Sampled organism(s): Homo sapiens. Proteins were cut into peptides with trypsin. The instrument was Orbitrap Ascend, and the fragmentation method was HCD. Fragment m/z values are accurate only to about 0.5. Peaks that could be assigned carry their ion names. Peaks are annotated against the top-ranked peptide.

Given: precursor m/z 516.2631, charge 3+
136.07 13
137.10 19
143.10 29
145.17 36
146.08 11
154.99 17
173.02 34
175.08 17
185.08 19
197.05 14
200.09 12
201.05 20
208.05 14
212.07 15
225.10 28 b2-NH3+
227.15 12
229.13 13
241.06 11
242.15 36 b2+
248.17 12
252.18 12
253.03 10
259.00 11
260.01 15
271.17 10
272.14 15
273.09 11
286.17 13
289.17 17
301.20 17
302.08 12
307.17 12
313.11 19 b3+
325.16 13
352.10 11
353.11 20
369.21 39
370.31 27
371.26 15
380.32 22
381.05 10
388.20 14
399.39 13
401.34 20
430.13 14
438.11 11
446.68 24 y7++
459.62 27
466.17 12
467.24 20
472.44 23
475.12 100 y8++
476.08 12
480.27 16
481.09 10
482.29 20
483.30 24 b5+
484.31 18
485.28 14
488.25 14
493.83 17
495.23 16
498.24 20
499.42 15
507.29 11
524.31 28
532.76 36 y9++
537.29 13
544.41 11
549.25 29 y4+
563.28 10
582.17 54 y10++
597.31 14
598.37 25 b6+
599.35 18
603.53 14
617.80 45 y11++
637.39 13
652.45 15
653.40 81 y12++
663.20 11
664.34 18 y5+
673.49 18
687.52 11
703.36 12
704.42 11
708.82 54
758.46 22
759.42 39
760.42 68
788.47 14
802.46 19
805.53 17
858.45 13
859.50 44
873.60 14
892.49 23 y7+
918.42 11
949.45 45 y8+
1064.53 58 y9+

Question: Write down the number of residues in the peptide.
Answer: 14 residues.

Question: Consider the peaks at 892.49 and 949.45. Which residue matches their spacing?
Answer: The peaks are 56.96 apart, matching glycine (G) with residue mass 57.02.

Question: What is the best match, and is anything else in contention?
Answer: LQAAVDGPMDK(+8)K(+8)EE
Est. probability: 99%

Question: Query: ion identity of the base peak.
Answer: The signal at m/z 475.12 is annotated y8++: the last 8 residues (GPMDKKEE), charge 2+.

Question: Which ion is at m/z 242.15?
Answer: The ion b2+ gives the peak at m/z 242.15; it corresponds to the first 2 residues (LQ), charge 1+.